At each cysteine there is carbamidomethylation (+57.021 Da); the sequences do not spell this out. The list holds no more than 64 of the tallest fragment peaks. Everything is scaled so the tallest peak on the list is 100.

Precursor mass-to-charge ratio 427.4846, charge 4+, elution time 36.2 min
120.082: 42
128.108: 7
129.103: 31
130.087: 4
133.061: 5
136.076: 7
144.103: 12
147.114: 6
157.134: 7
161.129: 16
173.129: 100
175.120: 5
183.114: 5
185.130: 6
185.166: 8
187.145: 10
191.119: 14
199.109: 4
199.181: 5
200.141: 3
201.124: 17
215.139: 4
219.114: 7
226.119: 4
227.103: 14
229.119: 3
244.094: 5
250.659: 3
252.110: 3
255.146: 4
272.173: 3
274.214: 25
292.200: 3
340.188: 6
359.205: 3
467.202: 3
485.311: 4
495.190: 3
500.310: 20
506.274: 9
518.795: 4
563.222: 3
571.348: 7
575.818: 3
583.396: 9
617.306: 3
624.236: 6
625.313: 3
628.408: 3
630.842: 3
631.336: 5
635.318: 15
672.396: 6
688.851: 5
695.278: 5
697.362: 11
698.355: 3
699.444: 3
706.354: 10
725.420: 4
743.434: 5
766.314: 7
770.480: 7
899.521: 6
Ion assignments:
| m/z | ion |
|---|---|
| 147.114 | y1 |
| 500.310 | y4 |
| 250.659 | y4++ |
| 628.408 | y5 |
| 699.444 | y6 |
| 770.480 | y7 |
| 899.521 | y8 |
| 518.795 | y9++ |
| 575.818 | y10++ |
| 697.362 | y12++ |
| 201.124 | b2 |
| 129.103 | y1-H2O |
| 130.087 | y1-NH3 |
| 630.842 | y11-H2O++ |
| 631.336 | y11-NH3++ |
| 688.851 | y12-NH3++ |
| 183.114 | b2-H2O |
| 173.129 | a2 |
Peptide: SLIDQNHEAAKPE[Methyl]IK (45%); or SLIDQNHEAAKPEIK[Methyl] (20%); or something else (35%)
Positional isomers that this scan does not fully resolve.
Observed mass: 1705.909 Da

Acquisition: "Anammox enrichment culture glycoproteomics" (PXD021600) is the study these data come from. Species listed for the study: Candidatus Kuenenia stuttgartensis and Candidatus Brocadia sapporoensis. The digest was prepared with trypsin. Instrument = Q Exactive; fragmentation = HCD.